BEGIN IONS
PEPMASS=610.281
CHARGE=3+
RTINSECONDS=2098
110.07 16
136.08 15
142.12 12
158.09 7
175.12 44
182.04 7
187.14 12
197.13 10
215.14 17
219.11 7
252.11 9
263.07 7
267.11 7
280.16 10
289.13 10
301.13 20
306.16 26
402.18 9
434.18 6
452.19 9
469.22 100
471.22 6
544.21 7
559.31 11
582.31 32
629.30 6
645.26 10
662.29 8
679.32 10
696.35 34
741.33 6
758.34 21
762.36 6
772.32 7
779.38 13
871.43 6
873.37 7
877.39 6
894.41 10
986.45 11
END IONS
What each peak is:
175.12	y1 +R
306.16	y2 +M
469.22	y3 +Y
582.31	y4 +L
696.35	y5 +N
215.14	b2 +IT
629.30	b5 +YHN
758.34	b6 +E
871.43	b7 +L
986.45	b8 +D
158.09	y1-NH3
289.13	y2-NH3
452.19	y3-NH3
679.32	y5-NH3
779.38	y6-CH4SO
894.41	y7-CH4SO
197.13	b2-H2O
187.14	a2
252.11	internal-HN
263.07	internal-DM[+15.9949]
301.13	internal-YH
402.18	internal-TYH
110.07	imm(H)
136.08	imm(Y)
Best match: ITYHNELDM[+15.9949]NLYMR (prob. 0.99)
Molecular formula: C79H121N21O25S2 | Calculated mass: 1827.8284 Da | Share of listed intensity explained: 79% | Backbone bonds with an ion: 10 of 13 | Protein: Lysine--tRNA ligase (KARS1, Q15046) | Observed mass: 1827.821 Da

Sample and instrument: This sample is of Homo sapiens origin. The data were collected using HCD fragmentation.